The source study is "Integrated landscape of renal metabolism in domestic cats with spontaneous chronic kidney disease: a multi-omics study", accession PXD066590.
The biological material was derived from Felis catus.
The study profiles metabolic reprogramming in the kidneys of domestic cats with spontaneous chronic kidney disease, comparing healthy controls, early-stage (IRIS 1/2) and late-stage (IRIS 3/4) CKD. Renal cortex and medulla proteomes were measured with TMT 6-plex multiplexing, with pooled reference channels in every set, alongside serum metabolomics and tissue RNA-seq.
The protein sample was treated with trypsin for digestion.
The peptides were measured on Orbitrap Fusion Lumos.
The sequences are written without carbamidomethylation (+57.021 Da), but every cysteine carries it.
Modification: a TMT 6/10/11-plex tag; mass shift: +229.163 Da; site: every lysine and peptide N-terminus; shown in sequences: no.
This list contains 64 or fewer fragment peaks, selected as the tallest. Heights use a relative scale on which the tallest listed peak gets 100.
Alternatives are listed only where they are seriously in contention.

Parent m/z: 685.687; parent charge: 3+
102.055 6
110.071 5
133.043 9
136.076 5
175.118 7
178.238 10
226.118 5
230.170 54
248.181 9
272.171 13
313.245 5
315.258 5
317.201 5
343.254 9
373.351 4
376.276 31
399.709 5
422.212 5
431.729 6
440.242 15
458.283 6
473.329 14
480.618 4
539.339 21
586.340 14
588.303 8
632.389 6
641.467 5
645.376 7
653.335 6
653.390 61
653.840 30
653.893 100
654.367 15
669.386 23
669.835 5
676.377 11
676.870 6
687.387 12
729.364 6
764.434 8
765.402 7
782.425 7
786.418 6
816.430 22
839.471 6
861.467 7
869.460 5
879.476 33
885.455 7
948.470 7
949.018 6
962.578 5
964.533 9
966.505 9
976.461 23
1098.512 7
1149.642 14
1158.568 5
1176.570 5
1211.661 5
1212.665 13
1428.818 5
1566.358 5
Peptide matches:
- EVGATECISPQDYK, almost certain, 99%
Molecular formula: C83[13C]8H145N19[15N]2O30S | Cleavages seen: 11 of 13 | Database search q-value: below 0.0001 | Protein match: alcohol dehydrogenase (ADH1C, A0ABI7ZWV5) | Taxon: Felis catus | Measured neutral mass: 2054.039 Da | Residues the ladder does not order: E1-V2, G3-A4
Annotated peaks: 102.06 -> imm E; 133.04 -> imm C(cam); 136.08 -> imm Y; 230.17 -> cleaved tag; 376.28 -> y1; 431.73 -> y5-NH3++; 440.24 -> y5++; 458.28 -> b2; 539.34 -> y2; 586.34 -> b4; 654.37 -> y3; 687.39 -> b5; 765.40 -> y4-NH3; 782.43 -> y4; 816.43 -> b6; 861.47 -> y5-H2O; 879.48 -> y5; 948.47 -> a7; 966.51 -> y6; 976.46 -> b7; 1158.57 -> b9-H2O; 1176.57 -> b9